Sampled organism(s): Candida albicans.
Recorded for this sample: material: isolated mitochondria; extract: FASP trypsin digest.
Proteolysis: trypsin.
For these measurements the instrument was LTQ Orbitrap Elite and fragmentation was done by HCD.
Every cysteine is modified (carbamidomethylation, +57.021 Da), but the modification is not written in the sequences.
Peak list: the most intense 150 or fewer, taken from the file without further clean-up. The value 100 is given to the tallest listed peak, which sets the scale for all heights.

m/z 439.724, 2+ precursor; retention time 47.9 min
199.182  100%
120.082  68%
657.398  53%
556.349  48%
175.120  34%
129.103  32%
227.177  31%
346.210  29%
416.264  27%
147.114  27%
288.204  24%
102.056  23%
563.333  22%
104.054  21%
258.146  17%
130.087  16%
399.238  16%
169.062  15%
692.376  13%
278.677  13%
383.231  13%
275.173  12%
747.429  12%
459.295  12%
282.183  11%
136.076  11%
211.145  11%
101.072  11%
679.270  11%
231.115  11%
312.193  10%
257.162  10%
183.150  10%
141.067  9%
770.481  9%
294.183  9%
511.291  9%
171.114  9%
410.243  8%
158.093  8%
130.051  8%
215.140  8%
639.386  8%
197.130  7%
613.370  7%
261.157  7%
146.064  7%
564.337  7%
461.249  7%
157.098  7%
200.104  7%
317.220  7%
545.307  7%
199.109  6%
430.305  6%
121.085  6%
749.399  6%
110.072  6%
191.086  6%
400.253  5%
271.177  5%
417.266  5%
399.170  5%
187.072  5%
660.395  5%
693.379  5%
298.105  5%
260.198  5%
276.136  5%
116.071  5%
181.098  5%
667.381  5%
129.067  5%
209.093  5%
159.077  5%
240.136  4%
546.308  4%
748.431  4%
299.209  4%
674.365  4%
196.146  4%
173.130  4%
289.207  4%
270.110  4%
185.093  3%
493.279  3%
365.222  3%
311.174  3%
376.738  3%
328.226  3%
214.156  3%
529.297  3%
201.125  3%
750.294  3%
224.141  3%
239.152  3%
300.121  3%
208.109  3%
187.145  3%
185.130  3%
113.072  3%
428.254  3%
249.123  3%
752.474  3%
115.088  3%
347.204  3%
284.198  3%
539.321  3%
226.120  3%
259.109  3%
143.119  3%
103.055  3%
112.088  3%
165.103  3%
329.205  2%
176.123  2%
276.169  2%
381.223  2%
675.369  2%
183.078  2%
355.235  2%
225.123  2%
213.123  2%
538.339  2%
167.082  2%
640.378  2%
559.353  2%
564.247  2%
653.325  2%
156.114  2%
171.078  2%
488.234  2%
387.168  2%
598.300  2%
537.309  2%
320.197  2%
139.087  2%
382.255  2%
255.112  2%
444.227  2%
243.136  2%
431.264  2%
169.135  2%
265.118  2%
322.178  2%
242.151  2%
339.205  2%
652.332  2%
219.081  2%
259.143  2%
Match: EGEFQLR 99%
Mods: none
Formula: C38H59N11O13
Calculated monoisotopic mass: 877.4294 Da
Cleavages seen: 6 of 6
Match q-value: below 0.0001
Species: Candida albicans
Observed mass: 877.433 Da
Residues whose order the peaks leave open: none
Fragment ions: 120.082 -> F immonium, 175.120 -> y(1), 416.264 -> y(3), 288.204 -> y(2), 102.056 -> a(1), 563.333 -> y(4), 399.238 -> y(3)-NH3, 169.062 -> b(2)-H2O, 692.376 -> y(5), 101.072 -> Q immonium, 158.093 -> y(1)-NH3, 564.337 -> y(4)+i, 121.085 -> F immonium+i, 749.399 -> y(6), 271.177 -> y(2)-NH3, 417.266 -> y(3)+i, 187.072 -> b(2), 693.379 -> y(5)+i, 298.105 -> b(3)-H2O, 159.077 -> a(2), 674.365 -> y(5)-H2O, 289.207 -> y(2)+i, 112.088 -> R-NH3 immonium, 176.123 -> y(1)+i, 675.369 -> y(5)-H2O+i